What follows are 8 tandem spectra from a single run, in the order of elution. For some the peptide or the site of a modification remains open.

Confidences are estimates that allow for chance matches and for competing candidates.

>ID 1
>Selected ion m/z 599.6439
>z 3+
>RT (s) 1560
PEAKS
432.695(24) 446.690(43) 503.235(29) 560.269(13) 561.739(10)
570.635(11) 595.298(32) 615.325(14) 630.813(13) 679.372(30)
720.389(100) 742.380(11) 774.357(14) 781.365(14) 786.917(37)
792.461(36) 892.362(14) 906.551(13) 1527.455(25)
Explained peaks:
- b7++, 446.690
- b8++, 503.235
- y14+++, 570.635
- b10++, 595.298
- b11++, 630.813
- y6, 679.372
- y13++, 786.917
- y7, 792.461
- b7, 892.362
Best hit: SHLE[+14.0157]NC[+57.0215]HLLAAINYK
Confidence: 0.35
Other contenders: other, 0.65

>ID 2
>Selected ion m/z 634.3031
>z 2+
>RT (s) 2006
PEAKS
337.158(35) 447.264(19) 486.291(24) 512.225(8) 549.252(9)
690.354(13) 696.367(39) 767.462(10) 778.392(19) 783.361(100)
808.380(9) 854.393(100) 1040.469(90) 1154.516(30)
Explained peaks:
- y9-NH3++, 512.225
- y5, 549.252
- y7, 783.361
- y8, 854.393
- y9, 1040.469
- y10, 1154.516
Best hit: LNWASFS[+27.9949]TGEK
Confidence: 0.30
Other contenders: INWASFS[+27.9949]TGEK, 0.30; LNWASFST[+27.9949]GEK, 0.25; other, 0.15

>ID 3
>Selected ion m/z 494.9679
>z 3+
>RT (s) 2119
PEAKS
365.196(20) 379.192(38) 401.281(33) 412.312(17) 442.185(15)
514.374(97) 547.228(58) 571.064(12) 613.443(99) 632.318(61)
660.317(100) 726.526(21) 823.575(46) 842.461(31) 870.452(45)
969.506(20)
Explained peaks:
- b6++, 379.192
- y3, 401.281
- y4, 514.374
- b4, 547.228
- y5, 613.443
- a5, 632.318
- b5, 660.317
- y6, 726.526
- y7, 823.575
- a7, 842.461
- b7, 870.452
- b8, 969.506
Best hit: SR[+14.0157]EC[+57.0215]LPLVLIIR
Confidence: 0.60
Other contenders: SRE[+14.0157]C[+57.0215]LPLVLIIR, 0.25

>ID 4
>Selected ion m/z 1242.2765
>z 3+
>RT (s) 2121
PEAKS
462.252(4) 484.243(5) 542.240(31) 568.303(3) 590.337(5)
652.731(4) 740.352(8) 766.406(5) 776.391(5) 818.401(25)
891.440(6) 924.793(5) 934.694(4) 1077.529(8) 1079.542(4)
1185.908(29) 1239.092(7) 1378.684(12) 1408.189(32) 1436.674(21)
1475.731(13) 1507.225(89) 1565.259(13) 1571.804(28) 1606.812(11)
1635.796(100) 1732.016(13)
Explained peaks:
- b5, 484.243
- int PEILD, 568.303
- y5, 590.337
- y16++, 818.401
- y10, 1077.529
- y27++, 1408.189
- y29++, 1507.225
- y16-CH4SO, 1571.804
- y16, 1635.796
Best hit: AVPDTLDPTPEILDEPASEVPSSSSISVDADKM[+15.9949]APK
Confidence: 0.90
Other contenders: none found
Calculated monoisotopic mass: 3723.7924 Da; Precursor error: +4.1 ppm; Intensity explained: 60%; Residues whose order the peaks leave open: A1-T5, L6-D7, P8-T9, P10-V20, P21-I26, S27-D31, K32-K36

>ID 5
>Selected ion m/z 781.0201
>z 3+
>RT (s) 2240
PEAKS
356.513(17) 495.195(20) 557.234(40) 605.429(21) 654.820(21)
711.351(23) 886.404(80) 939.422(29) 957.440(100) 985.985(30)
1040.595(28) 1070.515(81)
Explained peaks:
- y4, 557.234
- y7, 886.404
- y8-H2O, 939.422
- y8, 957.440
- y9, 1070.515
Best hit: METVGSETEAYAIADTISYC[+57.0215]K at M+2
Confidence: 0.60
Other contenders: other, 0.40

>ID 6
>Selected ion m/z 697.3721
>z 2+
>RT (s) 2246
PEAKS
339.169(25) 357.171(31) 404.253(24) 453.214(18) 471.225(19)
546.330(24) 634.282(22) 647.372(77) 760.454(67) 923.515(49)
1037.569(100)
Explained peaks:
- b3-H2O, 339.169
- b3, 357.171
- y4, 404.253
- b4-H2O, 453.214
- b4, 471.225
- y6, 546.330
- b5, 634.282
- y7, 647.372
- y8, 760.454
- y9, 923.515
- y10, 1037.569
Best hit: [+27.9949]-NTLNYLTAASAVK
Confidence: 0.85
Other contenders: other, 0.15
Calculated monoisotopic mass: 1392.7249 Da; Precursor error: +3.4 ppm; Intensity explained: 100%; Residues whose order the peaks leave open: N1-L3, S10-K13

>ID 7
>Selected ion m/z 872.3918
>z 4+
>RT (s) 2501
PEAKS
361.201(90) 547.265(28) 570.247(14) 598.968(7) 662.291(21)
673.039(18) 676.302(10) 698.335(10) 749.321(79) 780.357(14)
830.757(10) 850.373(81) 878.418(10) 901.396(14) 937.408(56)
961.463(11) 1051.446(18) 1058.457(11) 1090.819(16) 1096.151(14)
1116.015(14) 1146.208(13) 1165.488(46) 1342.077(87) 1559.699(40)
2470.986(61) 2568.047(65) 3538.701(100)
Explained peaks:
- y2, 361.201
- y4, 547.265
- int PLEDD, 570.247
- y5, 662.291
- b6, 676.302
- y6, 749.321
- b14++, 780.357
- y7, 850.373
- y8, 937.408
- y9, 1051.446
- y28+++, 1096.151
- y10, 1165.488
- y23++, 1342.077
- b14, 1559.699
Best hit: SLSDSWKPLEDDADLFKDC[+57.0215]VNNSTSDADWR
Confidence: 0.90
Other contenders: none found
Calculated monoisotopic mass: 3485.5318 Da; Precursor error: +1.8 ppm; Intensity explained: 62%; Residues whose order the peaks leave open: S1-L2, S3-W6, P8-D14, L15-V20, A27-D28, W29-R30

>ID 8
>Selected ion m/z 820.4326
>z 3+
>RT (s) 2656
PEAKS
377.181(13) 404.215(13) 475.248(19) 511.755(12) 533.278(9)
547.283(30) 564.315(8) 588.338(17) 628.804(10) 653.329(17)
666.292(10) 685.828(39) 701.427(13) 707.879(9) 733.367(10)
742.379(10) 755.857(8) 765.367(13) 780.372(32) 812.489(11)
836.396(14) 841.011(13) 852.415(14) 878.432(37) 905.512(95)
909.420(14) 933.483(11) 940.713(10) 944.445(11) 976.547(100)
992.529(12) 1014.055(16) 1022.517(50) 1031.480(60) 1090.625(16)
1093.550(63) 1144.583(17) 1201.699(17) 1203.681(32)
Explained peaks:
- y4, 404.215
- y5, 475.248
- b10++, 511.755
- b11++, 547.283
- y6, 588.338
- b12++, 628.804
- b13++, 685.828
- y7, 701.427
- b14-H2O++, 733.367
- b14++, 742.379
- b8, 852.415
- y9, 905.512
- b9, 909.420
- y10, 976.547
- b10, 1022.517
- b11, 1093.550
- y12, 1203.681
Best hit: SPVGTHC[+71.0371]VGLAYNLAGFLLAAGEK
Confidence: 0.65
Other contenders: other, 0.35

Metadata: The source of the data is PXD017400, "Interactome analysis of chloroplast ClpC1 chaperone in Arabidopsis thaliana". Organism(s): Arabidopsis thaliana. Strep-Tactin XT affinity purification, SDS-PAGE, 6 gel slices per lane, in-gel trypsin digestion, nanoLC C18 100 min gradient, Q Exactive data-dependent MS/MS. Sample details: material: rosette leaf, StrepTactin affinity eluate. Enzymatic digestion was performed using trypsin. Instrument | Q Exactive.